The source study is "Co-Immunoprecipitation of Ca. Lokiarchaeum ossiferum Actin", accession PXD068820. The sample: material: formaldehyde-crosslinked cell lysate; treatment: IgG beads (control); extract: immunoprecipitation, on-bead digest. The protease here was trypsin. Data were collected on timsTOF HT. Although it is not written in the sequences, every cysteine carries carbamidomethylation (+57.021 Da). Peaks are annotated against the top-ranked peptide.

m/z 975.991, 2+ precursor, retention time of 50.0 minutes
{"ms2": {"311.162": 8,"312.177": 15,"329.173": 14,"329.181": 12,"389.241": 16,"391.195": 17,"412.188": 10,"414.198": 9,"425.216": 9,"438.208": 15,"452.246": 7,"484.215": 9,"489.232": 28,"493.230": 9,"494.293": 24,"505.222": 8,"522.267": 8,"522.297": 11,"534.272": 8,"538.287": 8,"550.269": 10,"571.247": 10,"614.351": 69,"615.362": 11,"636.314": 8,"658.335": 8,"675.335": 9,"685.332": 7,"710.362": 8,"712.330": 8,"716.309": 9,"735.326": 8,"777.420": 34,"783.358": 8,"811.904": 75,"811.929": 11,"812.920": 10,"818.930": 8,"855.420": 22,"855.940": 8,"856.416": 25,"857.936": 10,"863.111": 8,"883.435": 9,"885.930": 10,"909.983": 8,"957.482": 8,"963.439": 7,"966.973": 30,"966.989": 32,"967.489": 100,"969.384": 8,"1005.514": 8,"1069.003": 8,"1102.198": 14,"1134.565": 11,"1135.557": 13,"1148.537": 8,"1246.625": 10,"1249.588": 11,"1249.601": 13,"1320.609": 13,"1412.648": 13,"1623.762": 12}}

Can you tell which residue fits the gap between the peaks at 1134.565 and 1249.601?
Difference 115.036, in line with aspartate (D) (residue mass 115.027).

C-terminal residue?
Residue: lysine (K).

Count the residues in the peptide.
Number of residues: 16.

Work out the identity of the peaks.
ion	m/z
y3	389.241
y5	614.351
y6	777.420
y8	1005.514
y9	1134.565
y10	1249.601
y11	1412.648
y13++	811.904
y14++	855.420
b3	329.181
b5-NH3	522.297
b11-NH3	1320.609
precursor-H2O++	966.989
precursor-NH3++	967.489
PLYD internal	489.232

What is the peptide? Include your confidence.
QISPLYDEDIYPQLEK
Estimated confidence: 0.99
Competing matches: none close

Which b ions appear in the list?
b3.